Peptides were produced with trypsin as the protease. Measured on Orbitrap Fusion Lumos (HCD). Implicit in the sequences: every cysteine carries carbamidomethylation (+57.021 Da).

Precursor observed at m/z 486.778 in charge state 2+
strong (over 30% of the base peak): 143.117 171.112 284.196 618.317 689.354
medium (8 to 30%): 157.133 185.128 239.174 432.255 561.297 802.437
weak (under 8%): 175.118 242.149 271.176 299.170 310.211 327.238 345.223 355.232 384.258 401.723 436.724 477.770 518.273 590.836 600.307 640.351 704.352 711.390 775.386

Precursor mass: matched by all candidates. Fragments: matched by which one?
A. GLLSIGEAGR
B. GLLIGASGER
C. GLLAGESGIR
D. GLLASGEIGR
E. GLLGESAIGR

GLLAGESGIR, option C. The number of matched b and y ions is 6 for A, 6 for B, 11 for C, 9 for D and 7 for E.

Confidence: confident
Annotation: 143.117 (a2+); 157.133 (internal-LA-CO); 171.112 (b2+); 175.118 (y1+); 185.128 (internal-LA); 242.149 (internal-LAG); 271.176 (y2-NH3+); 284.196 (b3+); 327.238 (a4+); 345.223 (y3+); 355.232 (b4+); 401.723 (y8++); 432.255 (y4+); 477.770 (prec-H2O++); 561.297 (y5+); 600.307 (y6-H2O+); 618.317 (y6+); 689.354 (y7+); 802.437 (y8+)